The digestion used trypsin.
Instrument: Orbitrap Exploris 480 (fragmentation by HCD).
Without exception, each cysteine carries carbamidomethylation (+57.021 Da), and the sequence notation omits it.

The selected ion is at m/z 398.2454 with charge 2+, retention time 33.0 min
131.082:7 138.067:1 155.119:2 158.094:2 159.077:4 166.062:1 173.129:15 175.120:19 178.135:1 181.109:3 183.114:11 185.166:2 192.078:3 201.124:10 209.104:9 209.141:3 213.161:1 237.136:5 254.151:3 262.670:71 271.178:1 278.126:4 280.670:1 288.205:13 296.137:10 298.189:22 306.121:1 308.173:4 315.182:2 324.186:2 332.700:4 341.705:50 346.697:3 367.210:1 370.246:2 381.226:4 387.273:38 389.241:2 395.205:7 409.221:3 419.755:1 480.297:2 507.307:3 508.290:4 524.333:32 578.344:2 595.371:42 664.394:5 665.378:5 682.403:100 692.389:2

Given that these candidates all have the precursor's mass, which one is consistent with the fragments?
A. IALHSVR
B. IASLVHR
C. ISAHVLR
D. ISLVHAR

Option C, ISAHVLR. Matching b and y ions: 3 for A, 5 for B, 12 for C and 6 for D.

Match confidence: 0.99
Annotation: 175.120 = y1; 288.205 = y2; 387.273 = y3; 524.333 = y4; 262.670 = y4²⁺; 595.371 = y5; 298.189 = y5²⁺; 682.403 = y6; 341.705 = y6²⁺; 201.124 = b2; 409.221 = b4; 508.290 = b5; 158.094 = y1-NH3; 271.178 = y2-NH3; 370.246 = y3-NH3; 507.307 = y4-NH3; 578.344 = y5-NH3; 664.394 = y6-H2O; 665.378 = y6-NH3; 332.700 = y6-H2O²⁺; 183.114 = b2-H2O; 254.151 = b3-H2O; 173.129 = a2; 381.226 = a4; 480.297 = a5; 389.241 = parent-H2O²⁺; 131.082 = int. SA-CO; 159.077 = int. SA; 181.109 = int. AH-CO; 185.166 = int. VL-CO; 209.104 = int. AH; 209.141 = int. HV-CO; 213.161 = int. VL; 237.136 = int. HV; 278.126 = int. SAH-H2O; 296.137 = int. SAH; 308.173 = int. AHV; 395.205 = int. SAHV